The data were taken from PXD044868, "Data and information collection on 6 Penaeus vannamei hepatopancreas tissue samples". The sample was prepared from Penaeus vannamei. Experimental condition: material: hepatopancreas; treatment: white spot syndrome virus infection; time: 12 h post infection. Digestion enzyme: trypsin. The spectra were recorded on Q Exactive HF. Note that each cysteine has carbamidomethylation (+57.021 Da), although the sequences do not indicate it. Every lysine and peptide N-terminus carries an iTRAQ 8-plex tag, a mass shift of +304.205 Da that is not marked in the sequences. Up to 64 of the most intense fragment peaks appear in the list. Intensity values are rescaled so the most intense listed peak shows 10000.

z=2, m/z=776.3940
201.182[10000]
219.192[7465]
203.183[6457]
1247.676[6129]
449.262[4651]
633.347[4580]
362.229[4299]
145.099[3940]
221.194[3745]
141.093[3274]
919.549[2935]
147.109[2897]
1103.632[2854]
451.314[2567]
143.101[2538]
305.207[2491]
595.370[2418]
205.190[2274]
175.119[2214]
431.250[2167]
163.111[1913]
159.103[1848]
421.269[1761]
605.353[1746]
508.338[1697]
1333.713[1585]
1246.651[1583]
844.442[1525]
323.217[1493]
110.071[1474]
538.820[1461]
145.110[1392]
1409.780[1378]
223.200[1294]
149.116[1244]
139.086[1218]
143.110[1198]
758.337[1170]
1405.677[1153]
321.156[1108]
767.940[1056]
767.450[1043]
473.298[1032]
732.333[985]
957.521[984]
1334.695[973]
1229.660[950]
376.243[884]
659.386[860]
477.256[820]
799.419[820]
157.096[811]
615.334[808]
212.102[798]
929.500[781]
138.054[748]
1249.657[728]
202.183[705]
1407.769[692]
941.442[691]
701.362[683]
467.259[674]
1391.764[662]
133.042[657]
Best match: GCTGFNCK (prob. 90%)
PTMs: only the fixed ones
Chemical formula: C51[13C]14H106N18[15N]2O19S2
Theoretical neutral mass: 1550.7795 Da
Share of listed intensity explained: 7%
Bond coverage: 4 of 7
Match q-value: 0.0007
Protein: Uncharacterized protein (C7M84_006141, A0A3R7PS80)
Neutral mass: 1550.773 Da
Stretches of unproven order: C2-T3, G4-N6
Fragment annotation:
201.182[10000] "none"
219.192[7465] "none"
203.183[6457] "none"
1247.676[6129] "none"
449.262[4651] "none"
633.347[4580] "none"
362.229[4299] "b1+"
145.099[3940] "none"
221.194[3745] "none"
141.093[3274] "none"
919.549[2935] "none"
147.109[2897] "none"
1103.632[2854] "none"
451.314[2567] "y1+"
143.101[2538] "none"
305.207[2491] "none"
595.370[2418] "none"
205.190[2274] "none"
175.119[2214] "none"
431.250[2167] "none"
163.111[1913] "none"
159.103[1848] "none"
421.269[1761] "none"
605.353[1746] "none"
508.338[1697] "none"
1333.713[1585] "none"
1246.651[1583] "none"
844.442[1525] "none"
323.217[1493] "none"
110.071[1474] "none"
538.820[1461] "none"
145.110[1392] "none"
1409.780[1378] "none"
223.200[1294] "none"
149.116[1244] "none"
139.086[1218] "none"
143.110[1198] "none"
758.337[1170] "none"
1405.677[1153] "none"
321.156[1108] "none"
767.940[1056] "none"
767.450[1043] "none"
473.298[1032] "none"
732.333[985] "none"
957.521[984] "none"
1334.695[973] "none"
1229.660[950] "none"
376.243[884] "none"
659.386[860] "none"
477.256[820] "none"
799.419[820] "none"
157.096[811] "none"
615.334[808] "none"
212.102[798] "none"
929.500[781] "y5+"
138.054[748] "none"
1249.657[728] "none"
202.183[705] "none"
1407.769[692] "none"
941.442[691] "b6+"
701.362[683] "none"
467.259[674] "none"
1391.764[662] "none"
133.042[657] "immonium C(cam)"